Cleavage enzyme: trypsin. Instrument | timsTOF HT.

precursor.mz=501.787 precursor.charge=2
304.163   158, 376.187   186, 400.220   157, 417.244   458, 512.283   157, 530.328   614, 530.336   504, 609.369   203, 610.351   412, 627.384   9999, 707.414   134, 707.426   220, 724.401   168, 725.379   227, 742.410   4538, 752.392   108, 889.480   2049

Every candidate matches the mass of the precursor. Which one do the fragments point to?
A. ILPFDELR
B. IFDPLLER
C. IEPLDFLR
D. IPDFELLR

Selected: B, IFDPLLER. Compare the matched b and y ions: 2 for A, 7 for B, 1 for C and 2 for D.

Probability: 99%
Matched peaks: 627.384 (y5), 742.410 (y6), 889.480 (y7), 530.328 (y4), 417.244 (y3), 610.351 (y5-NH3), 725.379 (y6-NH3), 609.369 (y5-H2O), 376.187 (b3), 724.401 (y6-H2O), 304.163 (y2), 400.220 (y3-NH3)